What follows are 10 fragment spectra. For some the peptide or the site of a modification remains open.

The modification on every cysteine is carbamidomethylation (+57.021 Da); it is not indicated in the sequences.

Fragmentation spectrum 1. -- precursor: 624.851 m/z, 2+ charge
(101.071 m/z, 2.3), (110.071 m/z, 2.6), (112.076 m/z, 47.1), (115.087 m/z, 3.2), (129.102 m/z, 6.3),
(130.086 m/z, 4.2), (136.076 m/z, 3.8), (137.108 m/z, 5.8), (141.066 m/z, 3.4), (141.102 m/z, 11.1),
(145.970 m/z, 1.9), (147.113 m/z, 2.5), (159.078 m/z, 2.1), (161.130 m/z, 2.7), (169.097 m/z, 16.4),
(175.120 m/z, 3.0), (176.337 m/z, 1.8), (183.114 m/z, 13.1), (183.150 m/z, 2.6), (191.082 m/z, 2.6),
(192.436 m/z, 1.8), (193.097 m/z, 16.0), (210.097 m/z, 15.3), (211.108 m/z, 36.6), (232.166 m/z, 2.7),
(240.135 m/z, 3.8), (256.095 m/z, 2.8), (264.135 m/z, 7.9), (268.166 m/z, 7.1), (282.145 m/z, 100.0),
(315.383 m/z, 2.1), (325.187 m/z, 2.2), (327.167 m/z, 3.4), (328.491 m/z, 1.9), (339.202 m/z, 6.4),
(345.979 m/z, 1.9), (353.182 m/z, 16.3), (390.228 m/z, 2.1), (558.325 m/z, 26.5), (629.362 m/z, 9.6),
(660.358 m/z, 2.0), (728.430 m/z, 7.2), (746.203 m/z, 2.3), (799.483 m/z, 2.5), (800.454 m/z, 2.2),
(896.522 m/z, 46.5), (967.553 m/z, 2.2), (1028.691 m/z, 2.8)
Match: no peptide assigned

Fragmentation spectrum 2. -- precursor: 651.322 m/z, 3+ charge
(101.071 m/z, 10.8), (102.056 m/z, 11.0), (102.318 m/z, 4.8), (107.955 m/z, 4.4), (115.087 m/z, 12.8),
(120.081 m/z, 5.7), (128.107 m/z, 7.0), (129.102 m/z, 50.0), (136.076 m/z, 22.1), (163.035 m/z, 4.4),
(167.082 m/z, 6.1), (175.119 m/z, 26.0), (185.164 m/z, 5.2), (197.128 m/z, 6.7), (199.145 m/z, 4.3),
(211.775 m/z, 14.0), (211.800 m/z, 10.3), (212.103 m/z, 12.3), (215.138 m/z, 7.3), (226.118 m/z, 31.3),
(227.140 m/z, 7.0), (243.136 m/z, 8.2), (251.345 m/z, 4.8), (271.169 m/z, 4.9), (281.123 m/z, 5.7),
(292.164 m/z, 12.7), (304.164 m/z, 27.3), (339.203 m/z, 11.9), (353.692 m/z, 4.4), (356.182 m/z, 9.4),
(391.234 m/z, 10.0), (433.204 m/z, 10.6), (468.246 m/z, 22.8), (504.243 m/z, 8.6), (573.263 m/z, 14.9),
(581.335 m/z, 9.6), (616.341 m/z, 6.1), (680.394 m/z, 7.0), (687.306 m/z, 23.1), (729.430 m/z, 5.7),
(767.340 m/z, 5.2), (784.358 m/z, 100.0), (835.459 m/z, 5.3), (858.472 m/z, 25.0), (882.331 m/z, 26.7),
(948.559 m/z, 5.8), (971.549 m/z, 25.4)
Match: no reliable match

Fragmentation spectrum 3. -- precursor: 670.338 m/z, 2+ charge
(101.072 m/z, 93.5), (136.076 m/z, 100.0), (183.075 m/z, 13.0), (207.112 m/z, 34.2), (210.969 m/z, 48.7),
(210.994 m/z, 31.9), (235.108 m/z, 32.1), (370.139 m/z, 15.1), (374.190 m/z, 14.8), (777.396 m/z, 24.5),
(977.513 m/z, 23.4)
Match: YAQSLTERPM[Oxidation]K
Confidence in the match: 0.85
Next best: other, probability 0.15
Annotation:
| m/z | ion |
|---|---|
| 777.396 | y(6)+ |
| 977.513 | y(8)+ +SL |
| 235.108 | b(2)+ +YA |
| 207.112 | a(2)+ |
| 101.072 | Imm-Q |
| 136.076 | Imm-Y |

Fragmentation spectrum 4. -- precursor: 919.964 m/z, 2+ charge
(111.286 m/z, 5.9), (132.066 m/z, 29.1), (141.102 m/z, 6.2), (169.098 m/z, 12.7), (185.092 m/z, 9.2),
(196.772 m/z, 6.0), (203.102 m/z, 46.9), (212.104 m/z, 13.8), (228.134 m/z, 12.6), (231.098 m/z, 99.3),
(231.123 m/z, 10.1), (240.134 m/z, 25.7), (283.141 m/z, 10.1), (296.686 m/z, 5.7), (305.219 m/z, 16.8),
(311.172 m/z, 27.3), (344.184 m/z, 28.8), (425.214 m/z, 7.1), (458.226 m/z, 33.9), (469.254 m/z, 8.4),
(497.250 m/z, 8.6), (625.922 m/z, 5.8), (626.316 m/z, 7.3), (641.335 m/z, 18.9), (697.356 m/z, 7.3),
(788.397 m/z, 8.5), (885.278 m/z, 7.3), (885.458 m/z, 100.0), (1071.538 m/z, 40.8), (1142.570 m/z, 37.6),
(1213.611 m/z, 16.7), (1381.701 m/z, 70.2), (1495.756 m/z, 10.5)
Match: unidentified

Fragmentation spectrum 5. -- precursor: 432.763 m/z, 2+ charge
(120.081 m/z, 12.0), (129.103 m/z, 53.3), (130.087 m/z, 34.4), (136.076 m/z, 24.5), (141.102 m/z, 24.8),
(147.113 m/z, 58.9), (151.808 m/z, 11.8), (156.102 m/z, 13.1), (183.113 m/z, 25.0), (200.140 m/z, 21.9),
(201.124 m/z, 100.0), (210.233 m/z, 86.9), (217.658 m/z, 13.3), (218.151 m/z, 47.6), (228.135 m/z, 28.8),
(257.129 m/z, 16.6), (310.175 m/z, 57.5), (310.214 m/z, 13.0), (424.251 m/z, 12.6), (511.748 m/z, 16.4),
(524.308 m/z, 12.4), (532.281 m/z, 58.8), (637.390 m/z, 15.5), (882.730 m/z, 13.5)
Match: INLTLYK
Confidence in the match: 0.75
Next best: other, probability 0.25
Annotation:
| m/z | ion |
|---|---|
| 147.113 | y(1)+ +K |
| 310.175 | y(2)+ +Y |
| 524.308 | y(4)+ +TL |
| 637.390 | y(5)+ +L |
| 228.135 | b(2)+ +IN |
| 129.103 | y(1)-H2O+ |
| 130.087 | y(1)-NH3+ |
| 200.140 | a(2)+ |
| 424.251 | precursor-NH3++ |
| 136.076 | Imm-Y |

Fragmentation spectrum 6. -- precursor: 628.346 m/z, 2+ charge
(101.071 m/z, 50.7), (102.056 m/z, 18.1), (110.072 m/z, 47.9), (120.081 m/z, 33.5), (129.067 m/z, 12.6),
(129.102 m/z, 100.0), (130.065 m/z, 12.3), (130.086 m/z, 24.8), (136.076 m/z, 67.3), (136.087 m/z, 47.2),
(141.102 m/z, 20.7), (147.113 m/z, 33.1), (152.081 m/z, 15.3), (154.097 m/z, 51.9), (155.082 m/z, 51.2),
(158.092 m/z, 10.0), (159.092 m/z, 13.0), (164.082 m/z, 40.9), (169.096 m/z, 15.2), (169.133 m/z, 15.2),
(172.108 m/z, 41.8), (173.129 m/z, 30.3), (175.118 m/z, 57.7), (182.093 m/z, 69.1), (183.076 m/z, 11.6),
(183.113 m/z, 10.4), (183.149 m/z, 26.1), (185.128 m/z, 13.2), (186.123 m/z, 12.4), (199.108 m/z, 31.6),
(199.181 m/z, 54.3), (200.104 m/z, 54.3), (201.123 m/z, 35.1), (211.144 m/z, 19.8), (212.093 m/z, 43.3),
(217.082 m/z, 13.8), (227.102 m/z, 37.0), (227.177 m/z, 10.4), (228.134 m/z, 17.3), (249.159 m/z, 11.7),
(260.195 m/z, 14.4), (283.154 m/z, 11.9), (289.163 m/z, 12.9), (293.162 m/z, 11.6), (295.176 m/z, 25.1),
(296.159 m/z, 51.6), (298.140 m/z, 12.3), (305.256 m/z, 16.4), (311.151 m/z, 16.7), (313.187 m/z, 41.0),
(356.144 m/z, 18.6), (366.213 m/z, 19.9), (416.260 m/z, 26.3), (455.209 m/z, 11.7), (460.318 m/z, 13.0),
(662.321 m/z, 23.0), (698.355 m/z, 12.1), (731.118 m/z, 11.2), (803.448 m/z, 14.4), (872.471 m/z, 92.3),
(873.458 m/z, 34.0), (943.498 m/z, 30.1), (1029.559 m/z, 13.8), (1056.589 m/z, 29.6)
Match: QALAPLMDQLR
Confidence in the match: 0.95
Next best: none found
Annotation:
| m/z | ion |
|---|---|
| 175.118 | y(1)+ +R |
| 416.260 | y(3)+ +QL |
| 662.321 | y(5)+ +MD |
| 872.471 | y(7)+ +PL |
| 943.498 | y(8)+ +A |
| 1056.589 | y(9)+ +L |
| 200.104 | b(2)+ +QA |
| 313.187 | b(3)+ +L |
| 158.092 | y(1)-NH3+ |
| 182.093 | b(2)-H2O+ |
| 183.076 | b(2)-NH3+ |
| 295.176 | b(3)-H2O+ |
| 296.159 | b(3)-NH3+ |
| 366.213 | b(4)-H2O+ |
| 101.071 | a(1)+ |
| 172.108 | a(2)+ |
| 698.355 | internal PLMDQL |

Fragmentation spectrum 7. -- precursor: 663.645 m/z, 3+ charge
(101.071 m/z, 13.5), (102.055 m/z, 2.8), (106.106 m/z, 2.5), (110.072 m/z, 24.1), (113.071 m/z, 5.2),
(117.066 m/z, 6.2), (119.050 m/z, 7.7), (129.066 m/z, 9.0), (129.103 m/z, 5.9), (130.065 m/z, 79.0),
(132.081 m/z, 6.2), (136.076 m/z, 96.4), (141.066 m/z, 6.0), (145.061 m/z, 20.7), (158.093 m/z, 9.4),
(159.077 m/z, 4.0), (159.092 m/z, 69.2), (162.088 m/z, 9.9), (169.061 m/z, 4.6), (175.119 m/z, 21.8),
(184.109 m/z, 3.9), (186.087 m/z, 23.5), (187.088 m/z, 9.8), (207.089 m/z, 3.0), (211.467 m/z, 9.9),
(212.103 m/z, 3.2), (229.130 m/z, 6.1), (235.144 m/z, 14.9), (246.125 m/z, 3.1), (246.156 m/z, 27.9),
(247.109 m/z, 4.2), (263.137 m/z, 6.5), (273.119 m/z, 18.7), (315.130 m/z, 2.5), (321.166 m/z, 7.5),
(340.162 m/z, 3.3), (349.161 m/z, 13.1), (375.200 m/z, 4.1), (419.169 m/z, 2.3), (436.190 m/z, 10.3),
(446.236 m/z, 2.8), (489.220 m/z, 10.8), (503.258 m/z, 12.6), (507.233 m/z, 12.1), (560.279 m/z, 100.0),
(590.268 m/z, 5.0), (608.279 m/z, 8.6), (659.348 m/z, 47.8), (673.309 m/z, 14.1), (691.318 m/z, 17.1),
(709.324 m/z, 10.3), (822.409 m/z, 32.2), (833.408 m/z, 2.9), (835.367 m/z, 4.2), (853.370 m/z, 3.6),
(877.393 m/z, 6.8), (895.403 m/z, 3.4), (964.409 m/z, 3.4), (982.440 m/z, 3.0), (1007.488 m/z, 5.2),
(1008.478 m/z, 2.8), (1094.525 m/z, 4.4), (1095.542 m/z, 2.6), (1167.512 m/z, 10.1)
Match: none found

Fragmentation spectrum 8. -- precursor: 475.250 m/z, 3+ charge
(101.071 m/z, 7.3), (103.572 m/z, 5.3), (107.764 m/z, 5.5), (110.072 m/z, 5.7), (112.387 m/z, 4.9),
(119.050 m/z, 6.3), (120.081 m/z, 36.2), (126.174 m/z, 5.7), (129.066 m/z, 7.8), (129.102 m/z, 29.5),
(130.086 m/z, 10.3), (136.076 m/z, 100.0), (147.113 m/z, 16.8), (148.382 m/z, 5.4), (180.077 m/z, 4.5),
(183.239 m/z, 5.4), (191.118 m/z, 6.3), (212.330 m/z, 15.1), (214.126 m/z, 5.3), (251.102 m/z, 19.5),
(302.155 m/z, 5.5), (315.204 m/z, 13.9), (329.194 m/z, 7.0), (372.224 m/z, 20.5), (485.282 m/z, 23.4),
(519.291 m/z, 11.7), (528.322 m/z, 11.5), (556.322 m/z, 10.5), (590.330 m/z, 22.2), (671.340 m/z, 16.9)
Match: unidentified

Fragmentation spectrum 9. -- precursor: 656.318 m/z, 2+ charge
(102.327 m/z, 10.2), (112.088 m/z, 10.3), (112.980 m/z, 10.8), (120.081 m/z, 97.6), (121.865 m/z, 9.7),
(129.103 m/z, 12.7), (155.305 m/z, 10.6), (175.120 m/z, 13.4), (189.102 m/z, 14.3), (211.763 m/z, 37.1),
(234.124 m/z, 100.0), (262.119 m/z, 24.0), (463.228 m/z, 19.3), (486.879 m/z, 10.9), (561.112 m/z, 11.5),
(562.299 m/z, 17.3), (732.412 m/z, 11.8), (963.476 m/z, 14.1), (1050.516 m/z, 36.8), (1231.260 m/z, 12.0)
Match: unknown

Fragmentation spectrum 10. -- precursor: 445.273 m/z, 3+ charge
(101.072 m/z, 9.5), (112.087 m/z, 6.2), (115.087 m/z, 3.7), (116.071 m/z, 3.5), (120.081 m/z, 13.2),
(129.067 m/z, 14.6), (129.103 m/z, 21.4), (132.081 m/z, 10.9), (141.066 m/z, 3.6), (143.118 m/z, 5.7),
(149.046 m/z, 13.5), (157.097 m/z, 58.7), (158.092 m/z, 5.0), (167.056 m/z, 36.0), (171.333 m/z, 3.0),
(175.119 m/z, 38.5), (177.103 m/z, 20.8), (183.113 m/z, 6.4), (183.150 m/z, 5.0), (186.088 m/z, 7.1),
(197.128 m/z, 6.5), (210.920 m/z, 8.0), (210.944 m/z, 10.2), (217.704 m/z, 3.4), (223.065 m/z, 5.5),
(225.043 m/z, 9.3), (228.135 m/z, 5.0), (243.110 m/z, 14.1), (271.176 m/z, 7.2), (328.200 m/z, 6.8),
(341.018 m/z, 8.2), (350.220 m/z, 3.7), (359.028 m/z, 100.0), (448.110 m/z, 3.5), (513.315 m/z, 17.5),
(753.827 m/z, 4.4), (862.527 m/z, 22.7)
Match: VGAGGLPLRPGIAR
Confidence in the match: 0.60
Next best: other, probability 0.40
Annotation:
| m/z | ion |
|---|---|
| 175.119 | y(1)+ +R |
| 513.315 | y(5)+ |
| 157.097 | b(2)+ +VG |
| 228.135 | b(3)+ +A |
| 158.092 | y(1)-NH3+ |
| 862.527 | y(8)-NH3+ |
| 129.103 | a(2)+ |
| 186.088 | internal GAG |
| 243.110 | internal GAGG |
| 112.087 | Imm-R-NH3 |

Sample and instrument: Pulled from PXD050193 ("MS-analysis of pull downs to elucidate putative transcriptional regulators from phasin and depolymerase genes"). organism=Cupriavidus necator H16. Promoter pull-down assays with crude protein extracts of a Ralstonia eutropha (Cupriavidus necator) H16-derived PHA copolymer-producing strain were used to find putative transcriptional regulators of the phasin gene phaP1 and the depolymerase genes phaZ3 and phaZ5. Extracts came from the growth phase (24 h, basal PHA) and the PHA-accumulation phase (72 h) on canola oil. Proteins were digested with trypsin. Run on Q Exactive HF. Fragment m/z values are singly charged equivalents where a charge could be assigned, and as recorded otherwise.